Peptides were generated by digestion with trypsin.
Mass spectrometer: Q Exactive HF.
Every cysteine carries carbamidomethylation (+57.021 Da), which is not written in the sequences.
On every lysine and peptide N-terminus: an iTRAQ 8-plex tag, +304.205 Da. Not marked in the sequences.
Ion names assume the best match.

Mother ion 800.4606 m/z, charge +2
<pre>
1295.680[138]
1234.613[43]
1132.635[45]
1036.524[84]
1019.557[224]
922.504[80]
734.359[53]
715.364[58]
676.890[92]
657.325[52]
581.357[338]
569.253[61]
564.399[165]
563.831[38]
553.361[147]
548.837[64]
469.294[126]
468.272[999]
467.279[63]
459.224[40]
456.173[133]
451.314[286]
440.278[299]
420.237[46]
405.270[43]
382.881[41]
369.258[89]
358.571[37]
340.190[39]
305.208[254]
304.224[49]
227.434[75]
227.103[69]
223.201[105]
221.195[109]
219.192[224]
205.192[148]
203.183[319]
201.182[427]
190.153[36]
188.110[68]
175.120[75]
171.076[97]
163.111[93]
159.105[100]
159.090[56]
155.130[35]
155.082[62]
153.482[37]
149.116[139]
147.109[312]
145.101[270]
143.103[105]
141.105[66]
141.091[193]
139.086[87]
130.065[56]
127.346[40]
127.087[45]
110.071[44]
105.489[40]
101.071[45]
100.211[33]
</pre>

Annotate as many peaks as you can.
305.208	tag ion
440.278	a1
451.314	y1
468.272	b1
553.361	a2
564.399	y2
569.253	int PENDL
581.357	b2
922.504	y5
1019.557	y6
1036.524	b6
1132.635	y7

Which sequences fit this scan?
YLPENDLK (0.95)

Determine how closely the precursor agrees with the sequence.
By calculation the m/z is 800.4637, which means an error of -3.9 ppm.